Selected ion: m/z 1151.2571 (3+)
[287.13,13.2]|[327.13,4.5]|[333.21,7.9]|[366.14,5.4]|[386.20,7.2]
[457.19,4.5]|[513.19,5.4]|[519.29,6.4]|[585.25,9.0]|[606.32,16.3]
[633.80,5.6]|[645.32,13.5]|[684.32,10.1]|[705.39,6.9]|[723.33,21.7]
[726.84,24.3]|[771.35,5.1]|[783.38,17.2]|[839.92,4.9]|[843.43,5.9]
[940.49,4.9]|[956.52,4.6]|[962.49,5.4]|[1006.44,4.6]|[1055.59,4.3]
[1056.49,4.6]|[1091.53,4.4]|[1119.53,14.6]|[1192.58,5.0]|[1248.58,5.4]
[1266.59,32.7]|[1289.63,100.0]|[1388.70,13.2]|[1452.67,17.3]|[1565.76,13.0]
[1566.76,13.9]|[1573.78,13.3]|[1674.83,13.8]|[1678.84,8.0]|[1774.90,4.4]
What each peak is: {"int. TGQ": 287.13, "int. PGGD": 327.13, "y3+": 333.21, "b5-H2O+": 366.14, "int. VTGQ": 386.20, "int. PTEE": 457.19, "b6+": 513.19, "y4+": 519.29, "int. PTEEQ": 585.25, "y5+": 606.32, "y11++": 645.32, "int. PTEEQV": 684.32, "y6+": 705.39, "b8+": 723.33, "y8+": 962.49, "b11+": 1006.44, "y9+": 1091.53, "b12+": 1119.53, "y10+": 1192.58, "b13-H2O+": 1248.58, "b13+": 1266.59, "y11+": 1289.63, "y12+": 1388.70, "b14+": 1452.67, "b15+": 1565.76, "b15+ isotope": 1566.76, "y14+": 1573.78, "y15+": 1674.83, "b16+": 1678.84}
Best candidate: GPGGDEPLPEGLFWLLVTGQVPTEEQVSWVSK
Confidence: 98%
Close rivals: n/a
Modifications: none
Mass error: +4.3 ppm
Explained intensity: 82%
Backbone bonds with an ion: 19 of 31
Protein match: Citrate synthase (CS, A0A0B4KJH3)
Residues: 111-142
Order taken from the database: G1-E6, P7-L8, P9-G11, G19-Q20, E25-Q26, V30-K32

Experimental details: Species: Sparus aurata. Sample details: material: skin mucus; treatment: hypoxia. The protein sample was treated with trypsin for digestion. The instrument in this experiment was Q Exactive.